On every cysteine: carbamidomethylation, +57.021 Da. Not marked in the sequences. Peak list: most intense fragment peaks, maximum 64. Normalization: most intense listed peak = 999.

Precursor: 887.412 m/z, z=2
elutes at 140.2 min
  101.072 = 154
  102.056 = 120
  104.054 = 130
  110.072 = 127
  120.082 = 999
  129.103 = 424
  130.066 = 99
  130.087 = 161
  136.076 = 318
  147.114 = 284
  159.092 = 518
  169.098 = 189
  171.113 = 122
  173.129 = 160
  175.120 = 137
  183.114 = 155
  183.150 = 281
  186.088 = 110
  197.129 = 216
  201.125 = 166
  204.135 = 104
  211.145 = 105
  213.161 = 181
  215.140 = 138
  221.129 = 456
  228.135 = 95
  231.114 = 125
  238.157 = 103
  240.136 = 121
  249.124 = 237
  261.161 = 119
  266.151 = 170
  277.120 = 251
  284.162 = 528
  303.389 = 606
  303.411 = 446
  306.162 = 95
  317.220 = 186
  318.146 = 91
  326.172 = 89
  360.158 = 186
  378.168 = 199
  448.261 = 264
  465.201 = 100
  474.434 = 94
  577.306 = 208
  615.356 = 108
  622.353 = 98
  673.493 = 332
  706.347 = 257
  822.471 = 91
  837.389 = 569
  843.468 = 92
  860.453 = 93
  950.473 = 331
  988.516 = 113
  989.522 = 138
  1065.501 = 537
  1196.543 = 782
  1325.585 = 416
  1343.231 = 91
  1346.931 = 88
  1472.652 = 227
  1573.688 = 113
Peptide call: LSTFEMDIMEEMGIK
Posterior probability: 99%
Mods: none
Bond coverage: 12 of 14
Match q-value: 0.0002
Protein's organism: Drosophila melanogaster
Order not fixed by the main ion series: L1-S2, G13-I14
Fragment matches: 120.082 is Imm-F | 1196.543 is y10 | 837.389 is y7 | 1065.501 is y9 | 284.162 is b3-H2O | 221.129 is internal TF-CO | 129.103 is y1-H2O | 1325.585 is y11 | 950.473 is y8 | 147.114 is y1 | 448.261 is y4 | 706.347 is y6 | 277.120 is internal FE | 249.124 is internal TF | 1472.652 is y12 | 577.306 is y5 | 378.168 is internal TFE | 360.158 is internal MDI | 317.220 is y3 | 201.125 is b2 | 130.087 is y1-NH3 | 173.129 is a2 | 183.114 is b2-H2O | 104.054 is Imm-M | 231.114 is internal TF-H2O | 171.113 is internal GI | 102.056 is Imm-E | 465.201 is internal STFE

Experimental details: Sample from Drosophila melanogaster. Proteins were subjected to digestion with trypsin. Fragmentation mode: HCD.